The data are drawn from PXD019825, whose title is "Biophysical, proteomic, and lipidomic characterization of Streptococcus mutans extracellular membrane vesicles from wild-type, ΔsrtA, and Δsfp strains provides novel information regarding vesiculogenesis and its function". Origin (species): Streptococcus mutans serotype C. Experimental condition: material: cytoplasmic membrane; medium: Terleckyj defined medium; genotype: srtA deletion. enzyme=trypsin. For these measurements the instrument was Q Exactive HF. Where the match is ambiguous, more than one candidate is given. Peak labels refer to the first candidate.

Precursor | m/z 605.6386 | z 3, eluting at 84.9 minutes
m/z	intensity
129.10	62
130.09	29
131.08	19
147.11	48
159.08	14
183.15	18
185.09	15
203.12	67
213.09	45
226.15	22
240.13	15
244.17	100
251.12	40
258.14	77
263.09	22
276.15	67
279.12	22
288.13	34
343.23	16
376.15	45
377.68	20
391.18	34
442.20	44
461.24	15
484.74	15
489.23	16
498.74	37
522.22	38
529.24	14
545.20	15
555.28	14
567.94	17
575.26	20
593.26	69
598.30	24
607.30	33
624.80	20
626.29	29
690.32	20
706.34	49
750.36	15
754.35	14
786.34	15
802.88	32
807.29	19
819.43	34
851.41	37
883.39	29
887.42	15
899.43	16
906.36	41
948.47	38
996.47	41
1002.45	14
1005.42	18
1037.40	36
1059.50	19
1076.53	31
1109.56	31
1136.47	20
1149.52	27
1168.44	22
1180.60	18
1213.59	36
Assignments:
m/z 129.10: y1-H2O
m/z 130.09: y1-NH3
m/z 147.11: y1
m/z 183.15: a2
m/z 185.09: internal-PD-CO
m/z 213.09: internal-PD
m/z 258.14: y2-H2O
m/z 276.15: y2
m/z 376.15: internal-PDY
m/z 391.18: y3
m/z 461.24: a4
m/z 489.23: b4
m/z 498.74: b8^2
m/z 522.22: y4
m/z 529.24: internal-DYLH
m/z 555.28: b9^2
m/z 567.94: y14^3
m/z 593.26: y5
m/z 598.30: y10-H2O^2
m/z 607.30: y10^2
m/z 626.29: internal-PDYLH
m/z 706.34: y6
m/z 754.35: internal-PDYLHQ
m/z 802.88: y13^2
m/z 819.43: y7
m/z 851.41: y14^2
m/z 948.47: y8
m/z 996.47: b8
m/z 1059.50: y9-NH3
m/z 1076.53: y9
m/z 1109.56: b9
m/z 1213.59: y10
Match: LPDYLHQELLAMDEK
Conf.: 0.99
Mods: none
Precursor error: +1.1 ppm
Source protein: Phosphoglucomutase (IGS65_002860, A0AAX1K4R5)
Residues: 16-30
Taxon: Streptococcus mutans
Neutral mass: 1813.894 Da
Looks chimeric with: GTFMMVFDHYEDVPK/3 at m/z 605.94, with b2 159.08, y2 244.17, y3 343.23, y6 750.36, y7 887.42, y8 1002.45, y9 1149.52